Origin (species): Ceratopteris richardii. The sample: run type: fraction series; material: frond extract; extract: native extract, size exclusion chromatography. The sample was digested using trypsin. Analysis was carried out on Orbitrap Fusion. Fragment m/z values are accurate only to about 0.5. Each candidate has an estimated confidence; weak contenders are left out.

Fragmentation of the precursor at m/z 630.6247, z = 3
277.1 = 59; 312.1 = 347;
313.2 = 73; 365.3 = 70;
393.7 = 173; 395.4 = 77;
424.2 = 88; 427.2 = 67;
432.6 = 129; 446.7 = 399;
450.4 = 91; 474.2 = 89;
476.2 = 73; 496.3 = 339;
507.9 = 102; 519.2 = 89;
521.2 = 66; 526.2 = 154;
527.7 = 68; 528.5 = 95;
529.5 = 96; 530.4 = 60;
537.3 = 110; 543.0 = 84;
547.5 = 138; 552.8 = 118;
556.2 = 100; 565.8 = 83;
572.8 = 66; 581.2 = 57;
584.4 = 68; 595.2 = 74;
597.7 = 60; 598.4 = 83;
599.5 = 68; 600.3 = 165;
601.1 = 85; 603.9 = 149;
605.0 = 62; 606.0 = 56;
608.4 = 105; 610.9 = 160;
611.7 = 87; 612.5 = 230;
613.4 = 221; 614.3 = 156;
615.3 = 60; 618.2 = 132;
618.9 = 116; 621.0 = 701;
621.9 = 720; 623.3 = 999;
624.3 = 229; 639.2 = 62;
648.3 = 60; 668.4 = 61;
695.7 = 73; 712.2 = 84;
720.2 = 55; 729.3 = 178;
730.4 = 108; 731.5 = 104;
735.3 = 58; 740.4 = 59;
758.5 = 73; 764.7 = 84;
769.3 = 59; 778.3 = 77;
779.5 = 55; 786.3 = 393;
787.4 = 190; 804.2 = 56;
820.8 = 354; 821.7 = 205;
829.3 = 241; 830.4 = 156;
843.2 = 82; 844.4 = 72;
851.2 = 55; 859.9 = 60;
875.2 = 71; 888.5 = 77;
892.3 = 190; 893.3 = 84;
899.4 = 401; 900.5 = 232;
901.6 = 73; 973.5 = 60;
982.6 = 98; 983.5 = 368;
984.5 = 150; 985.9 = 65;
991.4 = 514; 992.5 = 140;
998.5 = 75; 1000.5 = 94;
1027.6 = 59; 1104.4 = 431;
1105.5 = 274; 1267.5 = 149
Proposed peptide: PGEC[Carbamidomethyl]GNNYVLYPVDHR
Estimated confidence: very strong
Lower-ranked matches: n/a
Modified residues: carbamidomethylation on C4; Calculated mass: 1888.8526 Da; Error: -0.2 ppm; Matched intensity: 43%; Source protein: Beta-glucosidase (KP509_04G111300, A0A8T2V0L3); Protein's organism: Ceratopteris richardii; Precursor neutral mass: 1888.852 Da; Stretches of unproven order: P1-N7, H15-R16
Annotation:
mz,ion
312.1,y2
393.7,y6++
427.2,y3
446.7,b8++
450.4,y7++
496.3,b9++
526.2,y4
552.8,b10++
581.2,y9++
623.3,y5
624.3,y5 13C
712.2,b7-NH3
729.3,b7
730.4,b7 13C
786.3,y6
787.4,y6 13C
875.2,b8-NH3
892.3,b8
893.3,b8 13C
899.4,y7
900.5,y7 13C
991.4,b9
992.5,b9 13C
998.5,y8
1104.4,b10
1105.5,b10 13C
1267.5,b11